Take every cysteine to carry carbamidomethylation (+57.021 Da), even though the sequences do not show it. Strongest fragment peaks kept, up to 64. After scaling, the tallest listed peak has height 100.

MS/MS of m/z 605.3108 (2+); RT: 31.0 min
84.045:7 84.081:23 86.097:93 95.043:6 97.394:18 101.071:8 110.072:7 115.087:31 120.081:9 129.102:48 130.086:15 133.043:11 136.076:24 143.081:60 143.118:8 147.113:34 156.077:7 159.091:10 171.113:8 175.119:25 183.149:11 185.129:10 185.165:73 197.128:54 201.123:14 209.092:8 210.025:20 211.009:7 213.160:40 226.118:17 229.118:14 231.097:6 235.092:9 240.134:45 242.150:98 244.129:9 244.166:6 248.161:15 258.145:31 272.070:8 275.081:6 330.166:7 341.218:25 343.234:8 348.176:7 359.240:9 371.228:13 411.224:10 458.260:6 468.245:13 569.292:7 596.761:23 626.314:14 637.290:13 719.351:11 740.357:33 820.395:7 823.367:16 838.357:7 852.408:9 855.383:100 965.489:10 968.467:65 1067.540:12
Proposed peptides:
1. AAVIDNGTGYTK, 99%
Modified residues: none | Molecular formula: C52H84N14O19 | Calculated monoisotopic mass: 1208.6037 Da | Precursor error: +2.8 ppm | Backbone bonds with an ion: 10 of 11 | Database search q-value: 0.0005 | Species: Porites lobata | Neutral mass: 1208.607 Da | Residues the ladder does not order: none
Labelled peaks:
147.113 y1
248.161 y2
411.224 y3
468.245 y4
569.292 y5
626.314 y6
740.357 y7
855.383 y8
968.467 y9
1067.540 y10
143.081 b2
242.150 b3
129.102 y1-H2O
130.086 y1-NH3
838.357 y8-NH3
115.087 a2
143.118 internal-AV-CO
171.113 internal-AV
185.165 internal-VI-CO
201.123 internal-ID-CO
213.160 internal-VI
229.118 internal-ID
84.081 imm. K-NH3
86.097 imm. L/I
136.076 imm. Y

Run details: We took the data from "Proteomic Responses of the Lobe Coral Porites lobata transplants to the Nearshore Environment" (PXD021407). Species of origin: Porites lobata. For digestion, trypsin was used. Tandem mass spectra were obtained on Q Exactive by means of HCD fragmentation.